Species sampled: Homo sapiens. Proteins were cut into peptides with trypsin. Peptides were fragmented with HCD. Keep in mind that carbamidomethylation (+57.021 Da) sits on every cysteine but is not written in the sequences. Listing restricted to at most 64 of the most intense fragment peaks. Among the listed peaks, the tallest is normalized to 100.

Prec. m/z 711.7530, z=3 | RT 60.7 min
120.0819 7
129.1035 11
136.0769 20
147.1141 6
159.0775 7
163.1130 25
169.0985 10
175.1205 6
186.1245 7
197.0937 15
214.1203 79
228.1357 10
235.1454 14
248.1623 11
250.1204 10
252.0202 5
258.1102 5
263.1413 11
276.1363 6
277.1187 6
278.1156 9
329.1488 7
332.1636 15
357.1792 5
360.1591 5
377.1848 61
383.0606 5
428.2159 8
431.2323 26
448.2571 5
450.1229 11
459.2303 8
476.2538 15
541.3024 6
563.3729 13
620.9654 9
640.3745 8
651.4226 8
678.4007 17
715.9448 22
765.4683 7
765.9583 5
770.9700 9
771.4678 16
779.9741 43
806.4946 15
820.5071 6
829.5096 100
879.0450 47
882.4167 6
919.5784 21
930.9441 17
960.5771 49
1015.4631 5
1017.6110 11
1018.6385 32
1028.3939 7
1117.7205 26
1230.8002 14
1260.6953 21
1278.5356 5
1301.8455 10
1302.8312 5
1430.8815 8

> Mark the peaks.
147.11 (y1) | 563.37 (y4) | 678.40 (y5) | 806.49 (y6) | 919.58 (y7) | 1018.64 (y8) | 1117.72 (y9) | 1230.80 (y10) | 1301.85 (y11) | 651.42 (y11²⁺) | 1430.88 (y12) | 715.94 (y12²⁺) | 779.97 (y13²⁺) | 829.51 (y14²⁺) | 879.05 (y15²⁺) | 960.58 (y16²⁺) | 214.12 (b2) | 377.18 (b3) | 476.25 (b4) | 129.10 (y1-H2O) | 770.97 (y13-H2O²⁺) | 771.47 (y13-NH3²⁺) | 820.51 (y14-H2O²⁺) | 197.09 (b2-NH3) | 360.16 (b3-NH3) | 459.23 (b4-NH3) | 186.12 (a2) | 448.26 (a4) | 228.14 (int(VQ)) | 235.15 (int(YV-CO)) | 250.12 (int(NY-CO)) | 258.11 (int(QE)) | 263.14 (int(YV)) | 278.12 (int(NY)) | 329.15 (int(QEA)) | 357.18 (int(VQE)) | 428.22 (int(VQEA)) | 120.08 (imm. F) | 136.08 (imm. Y)

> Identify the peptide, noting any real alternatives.
VNYVVQEAIVVIKDIFRK (prob. 99%)